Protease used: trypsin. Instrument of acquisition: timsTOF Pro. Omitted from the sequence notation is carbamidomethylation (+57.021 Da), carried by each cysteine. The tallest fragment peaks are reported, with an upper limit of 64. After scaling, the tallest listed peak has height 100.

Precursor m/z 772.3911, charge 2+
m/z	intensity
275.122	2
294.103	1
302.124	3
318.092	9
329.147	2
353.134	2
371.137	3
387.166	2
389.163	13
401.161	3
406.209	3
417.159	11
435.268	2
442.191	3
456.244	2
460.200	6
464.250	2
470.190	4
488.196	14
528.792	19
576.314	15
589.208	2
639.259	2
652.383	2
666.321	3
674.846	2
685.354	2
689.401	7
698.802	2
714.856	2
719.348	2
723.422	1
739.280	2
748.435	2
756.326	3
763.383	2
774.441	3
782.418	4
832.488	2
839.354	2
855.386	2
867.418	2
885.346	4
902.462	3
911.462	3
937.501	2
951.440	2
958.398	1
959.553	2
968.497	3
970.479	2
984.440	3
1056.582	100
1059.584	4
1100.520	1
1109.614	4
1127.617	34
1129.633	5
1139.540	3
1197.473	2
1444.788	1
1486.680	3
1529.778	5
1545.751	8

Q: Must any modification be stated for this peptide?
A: No, none to report.

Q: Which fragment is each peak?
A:
406.209: y3
576.314: y5
689.401: y6
1056.582: y10
528.792: y10(2+)
1127.617: y11
318.092: b3
417.159: b4
488.196: b5
855.386: b9
470.190: b5-H2O
739.280: b8-NH3
951.440: b10-NH3
389.163: a4
460.200: a5
763.383: parent-H2O(2+)

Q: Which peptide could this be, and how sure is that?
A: SDDVAPGNVLGIMQK, 0.99